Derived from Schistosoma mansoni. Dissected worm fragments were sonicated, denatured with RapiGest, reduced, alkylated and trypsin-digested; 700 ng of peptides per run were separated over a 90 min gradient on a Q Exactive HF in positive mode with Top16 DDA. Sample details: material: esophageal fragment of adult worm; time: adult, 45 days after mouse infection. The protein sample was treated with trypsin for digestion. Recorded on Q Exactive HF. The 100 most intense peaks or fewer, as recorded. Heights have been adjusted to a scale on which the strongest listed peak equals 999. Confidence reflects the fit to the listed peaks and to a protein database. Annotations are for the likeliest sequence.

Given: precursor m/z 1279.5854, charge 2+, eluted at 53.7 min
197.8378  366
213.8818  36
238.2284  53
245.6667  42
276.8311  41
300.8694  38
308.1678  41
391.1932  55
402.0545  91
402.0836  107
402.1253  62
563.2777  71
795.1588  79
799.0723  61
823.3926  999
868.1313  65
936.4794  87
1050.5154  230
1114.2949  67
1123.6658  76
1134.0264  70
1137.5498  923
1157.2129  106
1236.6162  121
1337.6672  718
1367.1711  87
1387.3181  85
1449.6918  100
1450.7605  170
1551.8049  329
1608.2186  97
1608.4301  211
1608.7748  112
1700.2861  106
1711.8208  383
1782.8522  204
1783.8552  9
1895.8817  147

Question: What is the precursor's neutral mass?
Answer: Result 2557.156 Da; calc: (m/z − 1.00728) × 2.

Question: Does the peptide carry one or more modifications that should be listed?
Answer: Yes, the peptide is modified: carbamidomethylation on C10.

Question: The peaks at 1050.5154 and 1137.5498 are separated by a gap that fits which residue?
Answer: The difference is 87.0344, which corresponds to serine (S), residue mass 87.0320.

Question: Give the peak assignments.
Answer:
391.1932,y3
563.2777,y5
823.3926,y7
936.4794,y8
1050.5154,y9
1137.5498,y10
1236.6162,y11
1337.6672,y12
1450.7605,y13
1551.8049,y14
1711.8208,y15
1782.8522,y16
1783.8552,y16 M+1

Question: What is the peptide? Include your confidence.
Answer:
- TESEGSANAC(cam)TLTVSNLPYTASER	very high, 99%

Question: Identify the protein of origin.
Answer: RRM domain-containing protein (c6969_g1_i1, A0A146MGA5), residues 136 to 159 (shared; other genes: 1).

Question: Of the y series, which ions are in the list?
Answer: y3, y5, y7, y8, y9, y10, y11, y12, y13, y14, y15 and y16.